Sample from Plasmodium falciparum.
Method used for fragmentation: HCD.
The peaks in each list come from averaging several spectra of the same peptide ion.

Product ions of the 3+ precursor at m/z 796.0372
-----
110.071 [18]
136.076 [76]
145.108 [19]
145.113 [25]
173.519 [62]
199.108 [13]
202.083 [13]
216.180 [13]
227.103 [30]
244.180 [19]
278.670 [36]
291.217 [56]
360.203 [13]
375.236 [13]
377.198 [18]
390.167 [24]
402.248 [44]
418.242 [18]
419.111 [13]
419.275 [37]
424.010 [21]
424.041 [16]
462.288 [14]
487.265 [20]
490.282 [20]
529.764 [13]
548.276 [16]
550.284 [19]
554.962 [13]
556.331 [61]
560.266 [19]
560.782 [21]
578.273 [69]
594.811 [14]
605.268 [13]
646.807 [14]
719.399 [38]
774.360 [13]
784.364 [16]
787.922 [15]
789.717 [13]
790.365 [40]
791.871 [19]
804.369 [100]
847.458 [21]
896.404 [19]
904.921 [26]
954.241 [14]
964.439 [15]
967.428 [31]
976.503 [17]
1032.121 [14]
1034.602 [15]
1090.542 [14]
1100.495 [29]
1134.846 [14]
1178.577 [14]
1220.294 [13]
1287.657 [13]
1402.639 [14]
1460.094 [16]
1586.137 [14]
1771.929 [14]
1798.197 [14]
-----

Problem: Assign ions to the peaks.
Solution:
y1 +K[iTRAQ4plex]	291.217
y2 +Q	419.275
y3 +H	556.331
y3 2+	278.670
y4 +Y	719.399
y4 2+	360.203
y5 +Q	847.458
y6 +E	976.503
y7 +N	1090.542
y11 2+	791.871
y13 2+ +PE	904.921
b1 +[iTRAQ4plex]-V	244.180
b3 +SS	418.242
b4 +C[Carbamidomethyl]	578.273
b6 +PE	804.369
b7 +Y	967.428
y2-NH3	402.248
y10-NH3	1402.639
y13-NH3 2+	896.404
b4-H2O	560.266
a1	216.180
a4	550.284
prec-NH3 3+	790.365
int(PE-CO)	199.108
int(NS)	202.083
int(PE)	227.103
int(PEY)	390.167
H immonium	110.071
Y immonium	136.076
cleaved tag	145.108

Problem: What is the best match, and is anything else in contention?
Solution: [iTRAQ4plex]-VSSC[Carbamidomethyl]PEYQNSNEQYHQK[iTRAQ4plex] (99%)

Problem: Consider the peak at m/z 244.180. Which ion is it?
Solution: m/z 244.180 = b1; the first residue (V), charge 1+.

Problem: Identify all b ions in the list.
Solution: b1, b3, b4, b6 and b7.

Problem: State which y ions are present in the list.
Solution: y1, y2, y3, y4, y5, y6, y7, y11 and y13.